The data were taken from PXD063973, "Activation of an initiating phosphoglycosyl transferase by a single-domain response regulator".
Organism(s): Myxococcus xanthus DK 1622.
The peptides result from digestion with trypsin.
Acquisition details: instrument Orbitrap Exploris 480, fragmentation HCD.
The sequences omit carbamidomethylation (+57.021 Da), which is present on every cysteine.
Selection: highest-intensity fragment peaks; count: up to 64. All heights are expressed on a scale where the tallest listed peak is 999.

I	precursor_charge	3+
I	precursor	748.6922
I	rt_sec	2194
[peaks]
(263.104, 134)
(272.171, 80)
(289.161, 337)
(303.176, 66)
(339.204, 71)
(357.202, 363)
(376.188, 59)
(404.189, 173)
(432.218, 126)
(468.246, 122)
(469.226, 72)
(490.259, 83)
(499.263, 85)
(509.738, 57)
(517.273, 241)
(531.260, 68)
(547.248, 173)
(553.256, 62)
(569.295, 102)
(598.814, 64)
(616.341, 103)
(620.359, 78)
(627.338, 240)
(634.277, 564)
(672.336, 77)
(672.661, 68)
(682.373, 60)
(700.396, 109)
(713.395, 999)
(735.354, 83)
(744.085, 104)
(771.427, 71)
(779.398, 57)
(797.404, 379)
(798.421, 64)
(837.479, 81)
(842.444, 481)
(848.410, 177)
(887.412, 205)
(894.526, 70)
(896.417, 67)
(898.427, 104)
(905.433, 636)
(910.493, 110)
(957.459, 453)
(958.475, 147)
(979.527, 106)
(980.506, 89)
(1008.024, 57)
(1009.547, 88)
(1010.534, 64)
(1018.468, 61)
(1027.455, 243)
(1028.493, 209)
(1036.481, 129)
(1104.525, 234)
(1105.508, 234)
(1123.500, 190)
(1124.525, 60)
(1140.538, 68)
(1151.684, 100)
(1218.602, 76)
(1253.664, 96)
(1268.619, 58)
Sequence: MISQAFGYELFDEPVIDNR, very strong
Chemical formula: C101H150N24O32S | Calculated mass: 2243.0569 Da | Bonds covered: 11 of 18 | From protein: Deoxynucleoside kinase family protein (MXAN_2591, Q1D963) | Protein positions: 28-46 | Precursor neutral mass: 2243.055 Da | Order not fixed by the main ion series: M1-A5, F6-G7, Y8-E9, N18-R19
Fragment ions: {"y2 +NR": 289.16, "y3 +D": 404.19, "y4 +I": 517.27, "y5 +V": 616.34, "y6 +P": 713.40, "y6²⁺": 357.20, "y7 +E": 842.44, "y8 +D": 957.46, "y9 +F": 1104.53, "b5": 531.26, "b7 +FG": 735.35, "b9 +YE": 1027.46, "b10 +L": 1140.54, "y4-H2O": 499.26, "y14-H2O²⁺": 848.41, "int FD": 263.10, "int LFD": 376.19}